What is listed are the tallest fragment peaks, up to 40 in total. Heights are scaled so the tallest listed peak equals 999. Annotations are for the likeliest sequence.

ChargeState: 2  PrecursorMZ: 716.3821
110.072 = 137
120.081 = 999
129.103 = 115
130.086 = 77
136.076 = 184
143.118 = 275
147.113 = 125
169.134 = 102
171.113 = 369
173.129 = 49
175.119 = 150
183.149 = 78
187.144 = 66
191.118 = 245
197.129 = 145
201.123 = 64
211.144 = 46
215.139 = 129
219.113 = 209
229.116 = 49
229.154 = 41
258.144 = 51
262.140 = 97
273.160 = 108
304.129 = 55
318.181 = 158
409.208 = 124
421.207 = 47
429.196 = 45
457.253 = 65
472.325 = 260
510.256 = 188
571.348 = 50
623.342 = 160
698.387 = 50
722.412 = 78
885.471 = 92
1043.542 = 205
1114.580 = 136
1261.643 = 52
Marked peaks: 147.113 = y1 +K, 262.140 = y2 +D, 409.208 = y3 +F, 510.256 = y4 +T, 623.342 = y5 +L, 722.412 = y6 +V, 885.471 = y7 +Y, 1043.542 = y9 +GT, 1114.580 = y10 +A, 1261.643 = y11 +F, 171.113 = b2 +VA, 318.181 = b3 +F, 129.103 = y1-H2O, 130.086 = y1-NH3, 143.118 = a2, 187.144 = LT-CO internal, 191.118 = AF-CO internal, 197.129 = LT-H2O internal, 215.139 = LT internal, 219.113 = AF internal, 421.207 = GTYV internal, 120.081 = immonium F, 136.076 = immonium Y
Hits:
  VAFAGTYVLTFDK	high
Modified residues: none; Share of listed intensity explained: 75%; Bond coverage: 10 of 12; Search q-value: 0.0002; Source protein: Fucose-specific lectin (CELE_F52E4.5, Q20675); Species: Caenorhabditis elegans; Neutral mass: 1430.750 Da

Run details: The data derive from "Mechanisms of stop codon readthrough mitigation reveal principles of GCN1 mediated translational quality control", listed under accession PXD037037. Species in the dataset: Caenorhabditis elegans and Homo sapiens. The protease used was trypsin. Measured on Q Exactive HF (HCD).